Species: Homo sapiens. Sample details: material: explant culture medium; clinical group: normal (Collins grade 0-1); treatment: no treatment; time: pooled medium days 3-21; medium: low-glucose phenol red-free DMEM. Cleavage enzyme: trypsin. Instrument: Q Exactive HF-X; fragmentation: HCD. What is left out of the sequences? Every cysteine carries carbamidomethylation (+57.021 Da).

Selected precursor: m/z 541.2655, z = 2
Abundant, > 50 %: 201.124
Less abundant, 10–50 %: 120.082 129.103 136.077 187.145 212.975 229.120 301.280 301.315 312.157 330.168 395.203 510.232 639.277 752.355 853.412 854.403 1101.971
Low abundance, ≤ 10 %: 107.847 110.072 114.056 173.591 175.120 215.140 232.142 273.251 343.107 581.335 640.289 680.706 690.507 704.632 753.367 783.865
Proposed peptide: DLTLEDYGR
Match confidence: 99%
Modifications: none
Precursor mass error: +7.1 ppm
Explained intensity: 68%
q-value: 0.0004
Measured neutral mass: 1080.516 Da
Annotation: 136.077 (immonium Y), 175.120 (y1), 187.145 (internal-LT-CO), 201.124 (a2), 215.140 (internal-LT), 229.120 (b2), 232.142 (y2), 312.157 (b3-H2O), 330.168 (b3), 395.203 (y3), 510.232 (y4), 639.277 (y5), 752.355 (y6), 853.412 (y7)